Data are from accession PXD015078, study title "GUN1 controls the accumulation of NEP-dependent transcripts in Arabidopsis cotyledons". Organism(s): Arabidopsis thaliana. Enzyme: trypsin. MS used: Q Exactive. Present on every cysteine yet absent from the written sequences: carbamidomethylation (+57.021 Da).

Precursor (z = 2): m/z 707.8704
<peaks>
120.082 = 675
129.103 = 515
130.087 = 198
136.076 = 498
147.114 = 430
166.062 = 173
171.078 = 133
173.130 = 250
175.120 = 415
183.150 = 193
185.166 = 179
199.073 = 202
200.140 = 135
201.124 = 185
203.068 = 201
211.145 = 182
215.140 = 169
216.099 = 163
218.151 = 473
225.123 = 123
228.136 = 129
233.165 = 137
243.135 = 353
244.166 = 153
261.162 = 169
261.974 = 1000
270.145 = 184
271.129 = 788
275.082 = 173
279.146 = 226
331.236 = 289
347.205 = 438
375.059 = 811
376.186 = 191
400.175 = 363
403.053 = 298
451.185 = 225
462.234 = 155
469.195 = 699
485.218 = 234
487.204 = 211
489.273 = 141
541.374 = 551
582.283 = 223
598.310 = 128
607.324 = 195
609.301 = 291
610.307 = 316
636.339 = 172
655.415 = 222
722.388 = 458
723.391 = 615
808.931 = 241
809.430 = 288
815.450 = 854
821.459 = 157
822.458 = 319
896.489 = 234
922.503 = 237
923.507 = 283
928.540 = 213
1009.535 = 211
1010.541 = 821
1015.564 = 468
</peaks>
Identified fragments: 147.114 (y1); 218.151 (y2); 331.236 (y3); 541.374 (y5); 655.415 (y6); 815.450 (y7); 928.540 (y8); 1015.564 (y9); 271.129 (b2); 400.175 (b3); 487.204 (b4); 129.103 (y1-H2O); 130.087 (y1-NH3); 200.140 (y2-H2O); 201.124 (y2-NH3); 469.195 (b4-H2O); 582.283 (b5-H2O); 243.135 (a2); 485.218 (ICNP internal)
Peptide call: [+27.9949]-ELESICNPIIAK
Probability correct: 90%
Close rivals: none found
Modifications: formylation on the N-terminus
Bonds covered: 9 of 11